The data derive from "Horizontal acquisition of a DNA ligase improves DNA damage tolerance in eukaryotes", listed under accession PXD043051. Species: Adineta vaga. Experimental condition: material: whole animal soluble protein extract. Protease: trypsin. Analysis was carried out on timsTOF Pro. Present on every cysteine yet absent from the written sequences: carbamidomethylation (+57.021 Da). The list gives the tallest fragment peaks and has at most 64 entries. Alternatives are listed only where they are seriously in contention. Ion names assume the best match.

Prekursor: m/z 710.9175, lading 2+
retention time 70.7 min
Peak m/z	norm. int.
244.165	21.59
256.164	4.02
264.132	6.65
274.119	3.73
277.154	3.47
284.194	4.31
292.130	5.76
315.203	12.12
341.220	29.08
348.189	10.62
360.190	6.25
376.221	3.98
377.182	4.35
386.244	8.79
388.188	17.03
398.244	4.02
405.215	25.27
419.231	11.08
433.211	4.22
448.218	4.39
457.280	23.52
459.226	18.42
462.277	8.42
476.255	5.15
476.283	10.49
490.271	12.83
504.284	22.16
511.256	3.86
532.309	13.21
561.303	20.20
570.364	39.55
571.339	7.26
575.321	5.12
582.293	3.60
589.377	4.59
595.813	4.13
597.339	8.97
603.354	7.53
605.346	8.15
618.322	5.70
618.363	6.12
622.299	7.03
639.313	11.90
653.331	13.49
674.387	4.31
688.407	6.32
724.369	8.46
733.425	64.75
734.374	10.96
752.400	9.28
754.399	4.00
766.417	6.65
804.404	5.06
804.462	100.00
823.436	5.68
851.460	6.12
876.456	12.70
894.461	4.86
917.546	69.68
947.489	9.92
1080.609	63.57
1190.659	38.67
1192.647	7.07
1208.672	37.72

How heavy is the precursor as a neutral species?
The neutral mass is 1419.820 Da, from (m/z − 1.00728) × 2.

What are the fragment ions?
244.165	y2+ +PK
315.203	y3+ +A
386.244	y4+ +A
457.280	y5+ +A
570.364	y6+ +I
733.425	y7+ +Y
804.462	y8+ +A
917.546	y9+ +L
1080.609	y10+ +Y
1208.672	y11+ +Q
341.220	b3+ +VIQ
504.284	b4+ +Y
688.407	b6+ +LA
851.460	b7+ +Y
256.164	int. IAA
277.154	int. YL
292.130	int. QY
405.215	int. IQY
419.231	int. AYIA
476.255	int. QYLA
511.256	int. YLAY

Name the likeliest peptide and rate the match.
VIQYLAYIAAAPK (99%)

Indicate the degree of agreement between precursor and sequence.
By calculation the m/z is 710.9136, which means an error of +5.5 ppm.

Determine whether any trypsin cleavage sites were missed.
No, none.

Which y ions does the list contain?
y2, y3, y4, y5, y6, y7, y8, y9, y10 and y11.

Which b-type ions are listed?
b3, b4, b6 and b7.